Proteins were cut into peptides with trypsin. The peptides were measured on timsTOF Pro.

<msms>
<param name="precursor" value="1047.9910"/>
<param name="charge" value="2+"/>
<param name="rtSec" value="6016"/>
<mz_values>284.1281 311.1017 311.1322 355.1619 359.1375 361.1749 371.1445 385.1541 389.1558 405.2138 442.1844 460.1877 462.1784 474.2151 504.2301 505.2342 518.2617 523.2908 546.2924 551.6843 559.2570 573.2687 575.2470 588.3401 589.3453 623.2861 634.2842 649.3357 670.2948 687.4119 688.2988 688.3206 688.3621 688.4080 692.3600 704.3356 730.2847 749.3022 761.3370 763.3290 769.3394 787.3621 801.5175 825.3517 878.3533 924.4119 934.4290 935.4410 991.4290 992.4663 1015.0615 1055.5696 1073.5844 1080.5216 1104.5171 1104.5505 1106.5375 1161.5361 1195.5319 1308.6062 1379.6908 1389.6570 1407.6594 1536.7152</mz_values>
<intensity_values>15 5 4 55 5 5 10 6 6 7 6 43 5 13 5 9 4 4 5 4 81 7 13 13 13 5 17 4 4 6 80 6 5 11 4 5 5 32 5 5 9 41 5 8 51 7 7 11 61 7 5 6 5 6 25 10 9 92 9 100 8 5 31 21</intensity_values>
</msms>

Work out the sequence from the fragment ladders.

The precursor is at m/z 1047.9910, its charge is 2+, and its neutral mass is 2093.967 Da.

y-ion ladder, read starting at the C-terminus, from H2O plus a proton (19.018):
y 505.2342: +486.2164 = a gap that this step does not resolve
y 634.2842: +129.0500 = E
y 749.3022: +115.0180 = D
y 878.3533: +129.0511 = E
y 991.4290: +113.0757 = L/I
y 1104.5171: +113.0881 = L/I
y 1161.5361: +57.0190 = G
y 1308.6062: +147.0701 = F
y 1407.6594: +99.0532 = V
y 1536.7152: +129.0558 = E
From the last y ion to the whole peptide (MH+): 558.26 = a gap that this step does not resolve

b ladder, read from the N-terminal end, beginning with a proton (1.007):
b 389.1558: +388.1485 = a gap that this step does not resolve
b 460.1877: +71.0319 = A
b 559.2570: +99.0693 = V
b 688.2988: +129.0418 = E
b 787.3621: +99.0633 = V
b 934.4290: +147.0669 = F
b 1104.5505: +170.1215 = possibly A + V, or G + L/I (order not shown)

These steps get as far as <388.1485>AVEVFGLLEDE<486.2164>, leaving the gaps open. Read L as L or I.

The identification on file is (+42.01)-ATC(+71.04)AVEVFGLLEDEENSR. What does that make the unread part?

The gap of 388.1485 is (+42.01)-ATC(+71.04), calculated 388.142.
The gap of 486.2164 is ENSR, calculated 486.219.
Its calculated mass is 2093.958 Da, and the precursor gives 2093.967.

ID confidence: high, 99%
Fragment annotation: [(371.14, "b3-H2O"), (389.16, "b3"), (460.19, "b4"), (505.23, "y4"), (559.26, "b5"), (634.28, "y5"), (670.29, "b6-H2O"), (688.30, "b6"), (704.34, "y12 2+"), (749.30, "y6"), (787.36, "b7"), (878.35, "y7"), (934.43, "b8"), (991.43, "y8"), (1104.52, "y9"), (1104.55, "b10"), (1161.54, "y10"), (1308.61, "y11"), (1389.66, "y12-H2O"), (1407.66, "y12"), (1536.72, "y13")]